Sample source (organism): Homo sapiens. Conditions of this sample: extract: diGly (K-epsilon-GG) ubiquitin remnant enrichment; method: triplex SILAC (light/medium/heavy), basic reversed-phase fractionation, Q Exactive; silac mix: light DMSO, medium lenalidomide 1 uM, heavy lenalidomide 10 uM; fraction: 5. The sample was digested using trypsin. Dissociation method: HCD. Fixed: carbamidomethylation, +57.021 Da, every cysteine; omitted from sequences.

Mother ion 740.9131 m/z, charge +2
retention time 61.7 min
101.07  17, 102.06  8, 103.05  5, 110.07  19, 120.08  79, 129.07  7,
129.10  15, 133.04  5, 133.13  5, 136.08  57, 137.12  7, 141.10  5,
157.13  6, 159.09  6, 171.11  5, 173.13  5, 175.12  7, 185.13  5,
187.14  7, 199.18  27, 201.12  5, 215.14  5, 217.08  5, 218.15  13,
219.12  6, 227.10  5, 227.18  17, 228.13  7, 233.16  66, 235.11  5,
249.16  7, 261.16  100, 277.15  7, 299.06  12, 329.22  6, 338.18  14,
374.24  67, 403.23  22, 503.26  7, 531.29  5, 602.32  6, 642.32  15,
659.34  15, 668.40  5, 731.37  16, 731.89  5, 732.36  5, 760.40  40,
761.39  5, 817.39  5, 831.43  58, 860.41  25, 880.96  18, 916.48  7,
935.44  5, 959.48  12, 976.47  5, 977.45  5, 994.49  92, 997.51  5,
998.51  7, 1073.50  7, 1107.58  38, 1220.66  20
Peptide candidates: {"FLLLYATQQGQAK": "99%"}
Mods: none; Calculated mass: 1479.8086 Da; Matched intensity: 72%; Residues the ladder does not order: F1-L2, G10-Q11, A12-K13
Assigned peaks: 101.07 = Q immonium, 120.08 = F immonium, 129.10 = y1-18, 136.08 = Y immonium, 199.18 = internal LL-28, 201.12 = y2-17, 218.15 = y2, 227.18 = internal LL, 233.16 = a2, 235.11 = internal YA, 249.16 = internal LY-28, 261.16 = b2, 277.15 = internal LY, 374.24 = b3, 403.23 = y4, 531.29 = y5, 602.32 = y11-17^2, 642.32 = y6-17, 659.34 = y6, 760.40 = y7, 831.43 = y8, 994.49 = y9, 1107.58 = y10, 1220.66 = y11